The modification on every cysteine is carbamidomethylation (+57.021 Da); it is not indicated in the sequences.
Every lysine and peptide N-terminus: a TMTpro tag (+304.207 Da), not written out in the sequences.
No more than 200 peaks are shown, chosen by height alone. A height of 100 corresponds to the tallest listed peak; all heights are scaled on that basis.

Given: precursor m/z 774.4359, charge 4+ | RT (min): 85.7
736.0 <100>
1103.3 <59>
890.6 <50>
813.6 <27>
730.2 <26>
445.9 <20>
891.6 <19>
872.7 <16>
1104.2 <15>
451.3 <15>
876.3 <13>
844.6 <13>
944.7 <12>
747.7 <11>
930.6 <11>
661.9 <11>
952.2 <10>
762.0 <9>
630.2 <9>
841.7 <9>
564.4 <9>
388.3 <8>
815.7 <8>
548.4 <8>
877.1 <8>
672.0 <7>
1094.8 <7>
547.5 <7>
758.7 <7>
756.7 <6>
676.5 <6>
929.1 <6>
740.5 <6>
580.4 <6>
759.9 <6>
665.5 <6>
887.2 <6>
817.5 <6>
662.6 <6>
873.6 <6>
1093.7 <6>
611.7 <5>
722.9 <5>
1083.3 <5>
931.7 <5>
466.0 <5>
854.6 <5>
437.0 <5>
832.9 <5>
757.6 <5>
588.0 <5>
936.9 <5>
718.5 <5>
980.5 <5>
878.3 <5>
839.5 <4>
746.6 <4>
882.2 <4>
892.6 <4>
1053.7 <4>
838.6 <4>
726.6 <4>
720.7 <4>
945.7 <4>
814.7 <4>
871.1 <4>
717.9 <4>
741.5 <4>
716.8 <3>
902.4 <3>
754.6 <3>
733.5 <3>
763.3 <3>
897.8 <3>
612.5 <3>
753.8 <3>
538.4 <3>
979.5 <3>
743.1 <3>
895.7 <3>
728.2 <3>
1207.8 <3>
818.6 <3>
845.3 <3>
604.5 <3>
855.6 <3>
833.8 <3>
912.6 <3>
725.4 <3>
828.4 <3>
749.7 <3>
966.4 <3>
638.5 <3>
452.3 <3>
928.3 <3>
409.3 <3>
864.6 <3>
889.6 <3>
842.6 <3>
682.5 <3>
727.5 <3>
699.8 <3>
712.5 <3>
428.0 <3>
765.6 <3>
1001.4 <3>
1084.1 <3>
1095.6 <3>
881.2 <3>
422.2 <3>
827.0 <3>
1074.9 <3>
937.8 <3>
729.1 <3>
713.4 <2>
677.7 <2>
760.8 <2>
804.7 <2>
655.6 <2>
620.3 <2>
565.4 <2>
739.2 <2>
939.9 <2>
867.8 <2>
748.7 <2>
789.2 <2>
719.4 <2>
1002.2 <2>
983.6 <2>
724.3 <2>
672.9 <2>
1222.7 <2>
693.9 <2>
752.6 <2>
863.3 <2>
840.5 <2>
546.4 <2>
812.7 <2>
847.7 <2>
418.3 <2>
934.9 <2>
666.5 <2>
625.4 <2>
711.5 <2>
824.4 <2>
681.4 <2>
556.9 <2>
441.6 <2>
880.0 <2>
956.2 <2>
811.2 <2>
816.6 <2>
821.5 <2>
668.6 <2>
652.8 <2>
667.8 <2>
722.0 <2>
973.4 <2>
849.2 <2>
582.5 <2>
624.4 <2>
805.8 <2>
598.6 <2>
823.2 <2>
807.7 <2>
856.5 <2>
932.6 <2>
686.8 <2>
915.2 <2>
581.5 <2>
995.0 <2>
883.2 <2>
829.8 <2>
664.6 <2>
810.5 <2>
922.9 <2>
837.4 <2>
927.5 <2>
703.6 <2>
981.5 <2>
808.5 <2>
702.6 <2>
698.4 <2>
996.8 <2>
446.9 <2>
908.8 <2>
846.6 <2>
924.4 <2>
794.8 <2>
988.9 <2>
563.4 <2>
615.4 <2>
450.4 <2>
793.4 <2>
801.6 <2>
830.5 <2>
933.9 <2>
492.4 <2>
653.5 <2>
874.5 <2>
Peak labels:
y1 451.3
y2 564.4
y3 665.5
y5 890.6
y5^2+ 445.9
y6^2+ 661.9
y8^2+ 815.7
b1 418.3
b3 718.5
b4 817.5
b5 930.6
b6 1093.7
b7 1222.7
b10^2+ 813.6
b12^2+ 1103.3
y7^2+ or b12^3+ 736.0
y9^2+ or y5-18 872.7
y1 M+1 452.3
y2 M+1 565.4
y3 M+1 666.5
b3 M+1 719.4
b4 M+1 818.6
y5 M+1 891.6
b5 M+1 931.7
Likeliest peptide: IWNVIYEENCFKPQTIK
ID confidence: very high, 99%
PTMs: only the fixed ones
Intensity explained: 38%
Bonds covered: 13 of 16
Protein: ERO1-like protein alpha (ERO1A, Q96HE7)
Taxon: Homo sapiens
Neutral mass: 3093.714 Da
Order taken from the database: W2-N3, E8-N9, P13-Q14

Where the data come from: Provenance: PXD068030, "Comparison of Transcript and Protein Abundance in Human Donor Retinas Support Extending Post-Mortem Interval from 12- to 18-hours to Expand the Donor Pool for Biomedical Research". Sample origin: Homo sapiens. Experimental condition: material: retina (macular punch inferior to fovea); mixed in multiplex: post-mortem interval 12 h and 18 h, 7 donors; fraction: high pH fraction 40% acetonitrile. Enzyme: trypsin. Fragmentation: CID; instrument: Orbitrap Eclipse. The fragment scans are low resolution (about ±0.5 m/z).